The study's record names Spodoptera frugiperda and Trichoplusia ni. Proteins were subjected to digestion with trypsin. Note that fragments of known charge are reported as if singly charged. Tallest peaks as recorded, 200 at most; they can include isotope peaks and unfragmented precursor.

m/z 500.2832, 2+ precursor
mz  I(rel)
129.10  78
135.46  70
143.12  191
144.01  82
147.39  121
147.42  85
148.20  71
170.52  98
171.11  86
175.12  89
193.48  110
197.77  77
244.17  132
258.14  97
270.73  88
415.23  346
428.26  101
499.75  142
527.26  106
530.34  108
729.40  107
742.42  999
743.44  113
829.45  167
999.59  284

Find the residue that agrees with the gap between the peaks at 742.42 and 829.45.
It works out to 87.03, which fits serine (S) (residue mass 87.03).

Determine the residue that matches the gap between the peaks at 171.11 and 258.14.
The step is 87.03; serine (S) has residue mass 87.03 and matches it.

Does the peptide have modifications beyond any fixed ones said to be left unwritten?
None.

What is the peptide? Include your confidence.
GLSPDQVKR - 95%

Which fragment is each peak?
| m/z | ion |
|---|---|
| 143.12 | a2 |
| 171.11 | b2 |
| 175.12 | y1 |
| 258.14 | b3 |
| 415.23 | y7++ |
| 530.34 | y4 |
| 742.42 | y6 |
| 829.45 | y7 |

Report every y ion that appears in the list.
y1, y4, y6 and y7.

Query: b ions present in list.
b2 and b3.